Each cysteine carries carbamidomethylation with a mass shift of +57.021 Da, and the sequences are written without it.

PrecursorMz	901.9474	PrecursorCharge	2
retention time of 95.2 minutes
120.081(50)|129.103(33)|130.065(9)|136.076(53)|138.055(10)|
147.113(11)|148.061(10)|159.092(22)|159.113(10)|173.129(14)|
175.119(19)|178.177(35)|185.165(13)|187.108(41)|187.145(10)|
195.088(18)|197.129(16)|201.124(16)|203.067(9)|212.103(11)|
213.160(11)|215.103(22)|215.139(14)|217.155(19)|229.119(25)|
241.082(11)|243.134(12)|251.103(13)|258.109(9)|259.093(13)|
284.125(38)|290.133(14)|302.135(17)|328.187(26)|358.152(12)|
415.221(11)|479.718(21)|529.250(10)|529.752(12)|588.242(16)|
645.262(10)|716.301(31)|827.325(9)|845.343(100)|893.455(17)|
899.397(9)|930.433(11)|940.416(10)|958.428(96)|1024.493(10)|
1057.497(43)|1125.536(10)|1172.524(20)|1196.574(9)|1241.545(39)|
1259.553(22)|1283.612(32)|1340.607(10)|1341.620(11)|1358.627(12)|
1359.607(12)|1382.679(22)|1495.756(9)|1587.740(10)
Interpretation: GHYTEGAELVDSVLDVV
Posterior probability: 99%
PTMs: none
Calculated monoisotopic mass: 1801.8734 Da
Precursor mass error: +3.8 ppm
Intensity explained: 65%
Backbone bonds with an ion: 12 of 16
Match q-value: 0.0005
Precursor neutral mass: 1801.880 Da
Peptide ends: one end was not made by the enzyme
Interpreted peaks: [(217.155, "y2 +VV"), (195.088, "b2 +GH"), (358.152, "b3 +Y"), (588.242, "b5 +TE"), (645.262, "b6 +G"), (716.301, "b7 +A"), (845.343, "b8 +E"), (958.428, "b9 +L"), (479.718, "b9++"), (1057.497, "b10 +V"), (529.250, "b10++"), (1172.524, "b11 +D"), (1259.553, "b12 +S"), (1358.627, "b13 +V"), (940.416, "b9-H2O"), (1241.545, "b12-H2O"), (1340.607, "b13-H2O"), (930.433, "a9"), (159.113, "internal-SV-CO"), (185.165, "internal-LV-CO"), (187.108, "internal-SV"), (201.124, "internal-LD-CO"), (203.067, "internal-DS"), (213.160, "internal-LV"), (215.103, "internal-VD"), (215.139, "internal-EL-CO"), (229.119, "internal-LD"), (243.134, "internal-EL"), (258.109, "internal-EGA"), (284.125, "internal-VDS-H2O"), (302.135, "internal-VDS"), (328.187, "internal-LVD"), (415.221, "internal-LVDS"), (136.076, "immonium Y"), (529.752, "b10++ isotope"), (1341.620, "b13-H2O isotope")]

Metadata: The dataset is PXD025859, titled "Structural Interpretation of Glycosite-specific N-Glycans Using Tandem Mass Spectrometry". Experimental condition: organism: Mus musculus; material: brain; treatment: hexosaminidase. Enzyme: trypsin. MS instrument: Orbitrap Fusion Lumos | fragmentation: HCD.